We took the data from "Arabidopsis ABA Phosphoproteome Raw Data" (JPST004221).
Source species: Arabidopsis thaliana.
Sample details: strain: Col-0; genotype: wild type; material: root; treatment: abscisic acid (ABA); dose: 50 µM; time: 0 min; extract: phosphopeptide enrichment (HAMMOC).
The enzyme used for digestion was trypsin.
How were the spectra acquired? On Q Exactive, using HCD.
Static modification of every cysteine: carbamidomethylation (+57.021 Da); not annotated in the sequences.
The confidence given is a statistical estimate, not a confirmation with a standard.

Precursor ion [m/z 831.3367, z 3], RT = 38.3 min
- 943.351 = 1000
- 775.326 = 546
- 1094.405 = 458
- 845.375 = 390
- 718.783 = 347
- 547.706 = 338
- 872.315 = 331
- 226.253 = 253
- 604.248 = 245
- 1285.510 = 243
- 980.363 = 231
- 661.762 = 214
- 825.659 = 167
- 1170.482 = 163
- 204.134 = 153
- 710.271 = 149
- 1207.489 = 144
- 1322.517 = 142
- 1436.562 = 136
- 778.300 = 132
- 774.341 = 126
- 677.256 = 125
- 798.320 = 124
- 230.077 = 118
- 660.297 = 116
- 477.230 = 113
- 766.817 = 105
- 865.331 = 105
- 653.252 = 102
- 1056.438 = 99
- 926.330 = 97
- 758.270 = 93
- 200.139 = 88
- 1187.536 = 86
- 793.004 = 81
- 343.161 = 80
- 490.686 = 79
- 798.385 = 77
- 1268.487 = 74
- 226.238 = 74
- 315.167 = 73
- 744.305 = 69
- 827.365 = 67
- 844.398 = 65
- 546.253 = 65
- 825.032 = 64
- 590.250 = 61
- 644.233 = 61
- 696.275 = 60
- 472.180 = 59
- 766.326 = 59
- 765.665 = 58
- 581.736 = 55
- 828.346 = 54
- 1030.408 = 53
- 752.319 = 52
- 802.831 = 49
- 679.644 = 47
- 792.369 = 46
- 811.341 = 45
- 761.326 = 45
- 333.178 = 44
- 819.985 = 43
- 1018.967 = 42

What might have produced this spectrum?
M[Oxidation]DREETSDNIDNIANNS[Phospho]GSEGK (very likely); M[Oxidation]DREETSDNIDNIANNSGS[Phospho]EGK (long shot)

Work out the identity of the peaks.
204.134 y2 | 230.077 internal-DN | 315.167 y3-H2O | 333.178 y3 | 343.161 internal-DNI | 472.180 y9++ | 477.230 y5 | 490.686 b8++ | 546.253 y6-H3PO4 | 547.706 b9++ | 604.248 b10++ | 644.233 y6 | 653.252 b11-NH3++ | 660.297 y7-H3PO4 | 661.762 b11++ | 677.256 b5 | 710.271 b12-NH3++ | 718.783 b12++ | 758.270 y7 | 766.326 b13-H2O++ | 766.817 b13-NH3++ | 774.341 y8-H3PO4 | 775.326 b13++ | 778.300 b6 | 825.659 precursor-NH3+++ | 845.375 y9-H3PO4 | 865.331 b7 | 872.315 y8 | 926.330 y9-NH3 | 943.351 y9 | 980.363 b8 | 1030.408 b9-CH4SO | 1056.438 y10 | 1094.405 b9 | 1170.482 y11 | 1187.536 y12-H3PO4 | 1207.489 b10 | 1268.487 y12-NH3 | 1285.510 y12 | 1322.517 b11 | 1436.562 b12

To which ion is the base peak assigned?
For m/z 943.351, the assignment is y9: the last 9 residues (ANNSGSEGK), charge 1+.